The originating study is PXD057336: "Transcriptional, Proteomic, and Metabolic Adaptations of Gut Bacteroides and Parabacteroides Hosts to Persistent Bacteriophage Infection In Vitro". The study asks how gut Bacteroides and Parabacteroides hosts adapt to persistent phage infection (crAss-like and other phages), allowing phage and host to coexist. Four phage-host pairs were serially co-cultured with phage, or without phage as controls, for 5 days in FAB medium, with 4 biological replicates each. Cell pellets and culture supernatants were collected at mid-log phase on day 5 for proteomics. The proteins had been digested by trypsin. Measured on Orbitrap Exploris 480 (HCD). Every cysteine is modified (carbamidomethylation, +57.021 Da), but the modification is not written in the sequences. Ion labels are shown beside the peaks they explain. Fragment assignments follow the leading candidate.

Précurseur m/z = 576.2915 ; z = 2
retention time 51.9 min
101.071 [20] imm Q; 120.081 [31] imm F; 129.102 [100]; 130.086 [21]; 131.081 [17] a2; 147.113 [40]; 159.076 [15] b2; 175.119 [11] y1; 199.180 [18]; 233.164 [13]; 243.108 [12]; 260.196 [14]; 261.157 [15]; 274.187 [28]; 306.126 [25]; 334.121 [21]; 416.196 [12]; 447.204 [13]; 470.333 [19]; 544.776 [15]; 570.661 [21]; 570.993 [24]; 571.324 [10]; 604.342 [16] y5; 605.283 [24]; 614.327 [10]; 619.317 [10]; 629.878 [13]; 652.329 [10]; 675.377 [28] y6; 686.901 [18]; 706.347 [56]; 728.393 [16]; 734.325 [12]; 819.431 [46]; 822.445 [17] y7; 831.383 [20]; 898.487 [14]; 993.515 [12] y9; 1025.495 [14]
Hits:
1. SAGNFAQLTSR	0.99
Modifications: none
Elemental formula: C48H78N16O17
Theoretical neutral mass: 1150.5731 Da
Bonds covered: 5 of 10
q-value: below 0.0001
Residues the ladder does not order: S1-A2, G3-N4, Q7-S10